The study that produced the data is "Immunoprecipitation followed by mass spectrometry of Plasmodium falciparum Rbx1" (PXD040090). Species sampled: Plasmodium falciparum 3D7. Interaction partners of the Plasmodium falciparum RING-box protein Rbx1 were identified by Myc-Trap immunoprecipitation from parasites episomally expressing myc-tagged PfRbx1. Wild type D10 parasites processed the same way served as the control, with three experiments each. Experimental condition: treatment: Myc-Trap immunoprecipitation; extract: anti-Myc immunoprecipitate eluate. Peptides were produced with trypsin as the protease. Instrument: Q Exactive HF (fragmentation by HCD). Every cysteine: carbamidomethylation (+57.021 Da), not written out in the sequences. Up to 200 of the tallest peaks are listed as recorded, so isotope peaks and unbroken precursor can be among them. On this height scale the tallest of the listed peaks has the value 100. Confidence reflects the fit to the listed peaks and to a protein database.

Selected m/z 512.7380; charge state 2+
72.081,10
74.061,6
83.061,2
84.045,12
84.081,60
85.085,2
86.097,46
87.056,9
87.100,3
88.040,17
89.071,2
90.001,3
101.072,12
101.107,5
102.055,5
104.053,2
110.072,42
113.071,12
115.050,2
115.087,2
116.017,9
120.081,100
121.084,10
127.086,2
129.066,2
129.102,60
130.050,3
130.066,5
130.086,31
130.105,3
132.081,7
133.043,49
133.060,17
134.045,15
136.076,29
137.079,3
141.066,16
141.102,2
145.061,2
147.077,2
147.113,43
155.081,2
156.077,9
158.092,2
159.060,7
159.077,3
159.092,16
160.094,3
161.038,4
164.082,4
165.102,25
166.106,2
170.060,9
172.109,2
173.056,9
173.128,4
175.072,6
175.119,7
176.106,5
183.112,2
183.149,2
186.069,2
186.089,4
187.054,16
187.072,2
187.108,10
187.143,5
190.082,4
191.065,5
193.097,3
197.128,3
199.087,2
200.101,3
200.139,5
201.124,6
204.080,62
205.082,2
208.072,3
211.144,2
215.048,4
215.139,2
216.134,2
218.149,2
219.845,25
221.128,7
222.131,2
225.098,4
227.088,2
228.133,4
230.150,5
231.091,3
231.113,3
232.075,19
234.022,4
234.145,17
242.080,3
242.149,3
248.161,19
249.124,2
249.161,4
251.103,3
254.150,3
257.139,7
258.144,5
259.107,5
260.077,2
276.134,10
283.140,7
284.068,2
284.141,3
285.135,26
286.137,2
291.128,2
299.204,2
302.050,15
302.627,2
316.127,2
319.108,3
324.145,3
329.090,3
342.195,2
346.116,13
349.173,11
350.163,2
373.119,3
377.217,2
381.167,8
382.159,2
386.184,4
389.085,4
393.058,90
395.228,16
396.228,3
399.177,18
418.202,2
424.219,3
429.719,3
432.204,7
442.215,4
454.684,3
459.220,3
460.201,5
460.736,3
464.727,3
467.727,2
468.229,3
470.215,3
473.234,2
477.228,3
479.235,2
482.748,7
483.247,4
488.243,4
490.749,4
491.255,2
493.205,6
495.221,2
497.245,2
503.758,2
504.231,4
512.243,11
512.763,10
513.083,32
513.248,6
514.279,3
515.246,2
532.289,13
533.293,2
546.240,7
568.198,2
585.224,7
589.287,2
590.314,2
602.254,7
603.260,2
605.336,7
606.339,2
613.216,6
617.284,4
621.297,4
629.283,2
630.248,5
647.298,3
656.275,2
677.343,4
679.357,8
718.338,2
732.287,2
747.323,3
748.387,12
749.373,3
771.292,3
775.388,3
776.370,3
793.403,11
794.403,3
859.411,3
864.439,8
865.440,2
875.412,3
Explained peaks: 74.061 (imm. T), 84.081 (imm. K-NH3), 85.085 (imm. K-NH3 M+1), 87.056 (imm. N), 101.107 (imm. K), 110.072 (imm. H), 120.081 (imm. F), 121.084 (imm. F M+1), 129.102 (y1-H2O), 130.086 (y1-NH3), 133.043 (a1), 147.113 (y1), 204.080 (a2), 205.082 (a2 M+1), 230.150 (y2-H2O), 232.075 (b2), 248.161 (y2), 329.090 (b3-NH3), 346.116 (b3), 377.217 (y3-H2O), 386.184 (internal HFT), 395.228 (y3), 396.228 (y3 M+1), 399.177 (internal NFH), 432.204 (internal FHF), 470.215 (internal ANFH), 504.231 (p-NH3^2), 514.279 (y4-H2O), 532.289 (y4), 533.293 (y4 M+1), 602.254 (a5), 603.260 (a5 M+1), 613.216 (b5-NH3), 630.248 (b5), 679.357 (y5), 775.388 (y6-H2O), 776.370 (y6-NH3), 793.403 (y6), 794.403 (y6 M+1), 864.439 (y7), 865.440 (y7 M+1)
Assignment: CANFHFTK [near certain, 99%]
PTMs: only the fixed ones
Molecular formula: C46H65N13O12S
Theoretical neutral mass: 1023.4596 Da
Precursor mass error: +1.8 ppm
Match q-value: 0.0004
Source protein: Vesicle-fusing ATPase (PF3D7_0303000, O77313)